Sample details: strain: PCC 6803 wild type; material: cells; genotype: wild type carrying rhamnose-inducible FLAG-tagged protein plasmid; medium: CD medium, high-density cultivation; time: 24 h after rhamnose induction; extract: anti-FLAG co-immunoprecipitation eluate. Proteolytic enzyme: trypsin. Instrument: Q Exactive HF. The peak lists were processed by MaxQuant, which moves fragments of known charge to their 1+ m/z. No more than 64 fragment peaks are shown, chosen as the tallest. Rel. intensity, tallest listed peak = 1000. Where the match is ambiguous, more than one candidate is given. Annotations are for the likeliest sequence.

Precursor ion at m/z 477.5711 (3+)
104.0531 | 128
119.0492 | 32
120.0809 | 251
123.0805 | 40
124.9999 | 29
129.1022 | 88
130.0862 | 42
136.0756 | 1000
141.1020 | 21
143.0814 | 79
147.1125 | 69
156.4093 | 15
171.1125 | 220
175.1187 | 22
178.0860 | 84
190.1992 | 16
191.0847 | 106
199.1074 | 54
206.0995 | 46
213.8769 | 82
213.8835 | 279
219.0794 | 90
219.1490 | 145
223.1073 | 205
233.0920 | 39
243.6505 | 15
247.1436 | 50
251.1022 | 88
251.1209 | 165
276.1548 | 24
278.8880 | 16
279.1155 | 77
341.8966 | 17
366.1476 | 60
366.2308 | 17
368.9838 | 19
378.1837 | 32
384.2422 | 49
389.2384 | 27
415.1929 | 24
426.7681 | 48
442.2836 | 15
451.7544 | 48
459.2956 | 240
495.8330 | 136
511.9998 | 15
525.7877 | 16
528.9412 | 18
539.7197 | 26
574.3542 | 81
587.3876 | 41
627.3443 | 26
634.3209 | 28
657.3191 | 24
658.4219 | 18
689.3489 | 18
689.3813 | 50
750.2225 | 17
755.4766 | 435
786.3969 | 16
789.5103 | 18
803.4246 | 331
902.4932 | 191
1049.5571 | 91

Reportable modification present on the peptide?
Nope.

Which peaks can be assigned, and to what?
y1 (147.1125) | y2 (276.1548) | y3 (389.2384) | y5 (574.3542) | y6 (689.3813) | y7 (803.4246) | y8 (902.4932) | y8^2 (451.7544) | y9 (1049.5571) | y11^2 (634.3209) | b2 (251.1022) | y1-H2O (129.1022) | y1-NH3 (130.0862) | y7-NH3 (786.3969) | b2-H2O (233.0920) | a2 (223.1073) | internal SM-CO (191.0847) | internal SM (219.0794) | internal FV-CO (219.1490) | internal FV (247.1436) | internal MF-CO (251.1209) | internal MF (279.1155) | internal SMF (366.1476) | internal MFV (378.1837) | internal NDGK (415.1929) | Imm-M (104.0531) | Imm-F (120.0809) | Imm-Y (136.0756)

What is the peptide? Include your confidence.
YSMFVNDGKIEK
Confidence: 99%
Close rivals: nothing close

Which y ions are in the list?
y1, y2, y3, y5, y6, y7, y8, y9 and y11.

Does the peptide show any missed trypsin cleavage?
The number of missed sites is 1: after K9.

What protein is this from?
Peroxiredoxin sll1621 (sll1621, P73728), residues 133 to 144.